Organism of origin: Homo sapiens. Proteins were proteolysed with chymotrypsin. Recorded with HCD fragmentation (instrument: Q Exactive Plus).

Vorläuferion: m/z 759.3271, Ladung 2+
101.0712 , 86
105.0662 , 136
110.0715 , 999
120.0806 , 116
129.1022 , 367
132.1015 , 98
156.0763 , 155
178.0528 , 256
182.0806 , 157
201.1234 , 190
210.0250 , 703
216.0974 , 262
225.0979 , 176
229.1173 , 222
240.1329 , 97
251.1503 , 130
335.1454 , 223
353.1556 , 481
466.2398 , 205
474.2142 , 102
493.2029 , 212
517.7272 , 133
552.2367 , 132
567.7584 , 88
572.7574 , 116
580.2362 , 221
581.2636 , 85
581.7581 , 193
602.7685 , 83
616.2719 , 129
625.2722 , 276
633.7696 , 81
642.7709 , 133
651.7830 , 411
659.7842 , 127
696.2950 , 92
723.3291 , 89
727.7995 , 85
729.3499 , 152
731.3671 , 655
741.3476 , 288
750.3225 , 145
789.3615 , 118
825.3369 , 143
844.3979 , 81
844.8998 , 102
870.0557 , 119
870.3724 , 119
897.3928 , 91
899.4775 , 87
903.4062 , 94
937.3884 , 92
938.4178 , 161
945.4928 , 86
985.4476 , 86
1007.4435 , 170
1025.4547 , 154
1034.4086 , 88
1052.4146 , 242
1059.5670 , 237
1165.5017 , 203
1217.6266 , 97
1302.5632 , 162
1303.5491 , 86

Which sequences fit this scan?
SQHLDN(deam)EISHSSY
Probability: 99%
Could also be: none

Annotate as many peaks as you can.
101.0712 -> imm Q | 110.0715 -> imm H | 182.0806 -> y1 | 201.1234 -> IS internal | 216.0974 -> b2 | 225.0979 -> SH internal | 229.1173 -> LD internal | 251.1503 -> HL internal | 335.1454 -> b3-H2O | 353.1556 -> b3 | 466.2398 -> b4 | 493.2029 -> y4 | 572.7574 -> b10-H2O(2+) | 580.2362 -> y5 | 581.2636 -> b5 | 581.7581 -> b10(2+) | 616.2719 -> b11-H2O(2+) | 625.2722 -> b11(2+) | 642.7709 -> y11-H2O(2+) | 651.7830 -> y11(2+) | 659.7842 -> b12-H2O(2+) | 696.2950 -> b6 | 750.3225 -> prec-H2O(2+) | 825.3369 -> b7 | 937.3884 -> y8 | 938.4178 -> b8 | 1007.4435 -> b9-H2O | 1025.4547 -> b9 | 1034.4086 -> y9-H2O | 1052.4146 -> y9 | 1165.5017 -> y10 | 1302.5632 -> y11

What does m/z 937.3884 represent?
Ion: y8. m/z: 937.3884. Corresponds to the last 8 residues (NEISHSSY), charge 1+.